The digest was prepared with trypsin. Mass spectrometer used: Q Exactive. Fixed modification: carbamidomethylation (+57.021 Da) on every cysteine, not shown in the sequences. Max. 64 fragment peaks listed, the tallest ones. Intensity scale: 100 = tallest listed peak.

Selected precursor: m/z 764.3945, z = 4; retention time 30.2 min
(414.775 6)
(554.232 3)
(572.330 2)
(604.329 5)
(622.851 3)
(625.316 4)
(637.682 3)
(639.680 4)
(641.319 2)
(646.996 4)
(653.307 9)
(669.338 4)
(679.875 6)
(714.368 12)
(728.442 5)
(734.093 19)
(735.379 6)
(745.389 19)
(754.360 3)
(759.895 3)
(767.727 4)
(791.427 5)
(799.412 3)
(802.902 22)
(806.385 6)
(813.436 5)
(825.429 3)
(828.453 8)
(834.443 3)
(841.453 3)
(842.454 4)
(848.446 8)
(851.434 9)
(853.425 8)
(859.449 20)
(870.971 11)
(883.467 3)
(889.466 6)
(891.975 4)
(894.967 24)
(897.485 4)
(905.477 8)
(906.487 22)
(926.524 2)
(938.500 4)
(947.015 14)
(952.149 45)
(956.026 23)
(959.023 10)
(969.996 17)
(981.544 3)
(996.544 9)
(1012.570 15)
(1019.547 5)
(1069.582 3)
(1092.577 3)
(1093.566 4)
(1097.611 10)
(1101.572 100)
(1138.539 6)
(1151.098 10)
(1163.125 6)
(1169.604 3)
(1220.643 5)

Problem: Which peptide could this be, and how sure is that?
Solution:
  SIGMIDHVPGMKALDMNTAEDAIVRLTR (firm)

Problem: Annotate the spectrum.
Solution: y7++ (414.775), y10++ (572.330), y11++ (622.851), b12-NH3++ (625.316), y17+++ (639.680), b13++ (669.338), y12++ (679.875), y26++++ (714.368), y13++ (745.389), b7 (754.360), precursor-H2O++++ (759.895), y14++ (802.902), y22+++ (813.436), a8 (825.429), b8 (853.425), y15++ (859.449), y24+++ (889.466), y16++ (894.967), y26+++ (952.149), y17++ (959.023), y20-H2O++ (1092.577), y20++ (1101.572), b11 (1138.539), y21++ (1151.098)